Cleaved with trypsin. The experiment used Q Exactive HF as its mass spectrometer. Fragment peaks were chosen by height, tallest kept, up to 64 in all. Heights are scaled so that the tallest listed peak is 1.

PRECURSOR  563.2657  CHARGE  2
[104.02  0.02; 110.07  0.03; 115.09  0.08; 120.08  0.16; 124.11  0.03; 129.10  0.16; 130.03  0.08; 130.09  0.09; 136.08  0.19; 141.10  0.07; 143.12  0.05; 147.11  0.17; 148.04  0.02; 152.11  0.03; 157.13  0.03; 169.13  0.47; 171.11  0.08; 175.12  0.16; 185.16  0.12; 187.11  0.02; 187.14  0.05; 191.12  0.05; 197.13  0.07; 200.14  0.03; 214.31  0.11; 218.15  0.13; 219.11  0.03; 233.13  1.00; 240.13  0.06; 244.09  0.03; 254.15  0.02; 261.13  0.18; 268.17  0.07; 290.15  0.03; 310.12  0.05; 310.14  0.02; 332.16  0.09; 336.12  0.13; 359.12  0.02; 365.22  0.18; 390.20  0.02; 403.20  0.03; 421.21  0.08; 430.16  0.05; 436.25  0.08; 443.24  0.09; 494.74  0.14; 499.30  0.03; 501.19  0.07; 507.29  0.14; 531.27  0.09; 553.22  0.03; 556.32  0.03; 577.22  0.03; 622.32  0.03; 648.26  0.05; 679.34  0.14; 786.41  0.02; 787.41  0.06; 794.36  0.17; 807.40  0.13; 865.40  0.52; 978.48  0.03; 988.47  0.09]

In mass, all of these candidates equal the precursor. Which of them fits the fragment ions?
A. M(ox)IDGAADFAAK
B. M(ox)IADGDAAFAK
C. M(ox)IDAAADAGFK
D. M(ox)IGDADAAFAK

Option B, M(ox)IADGDAAFAK. Series b and y, matched ions: 7 for A, 13 for B, 5 for C and 10 for D.

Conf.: confident, 99%
Peak annotations: 120.08 (imm F), 129.10 (y1-H2O), 130.09 (y1-NH3), 147.11 (y1), 191.12 (internal-AF-CO), 197.13 (b2-CH4SO), 200.14 (y2-H2O), 218.15 (y2), 219.11 (internal-AF), 233.13 (a2), 244.09 (internal-ADG), 254.15 (y5++), 261.13 (b2), 268.17 (b3-CH4SO), 290.15 (internal-AAF), 332.16 (b3), 359.12 (internal-ADGD), 365.22 (y3), 436.25 (y4), 507.29 (y5), 531.27 (precursor-CH4SO++), 622.32 (y6), 679.34 (y7), 794.36 (y8), 865.40 (y9), 978.48 (y10)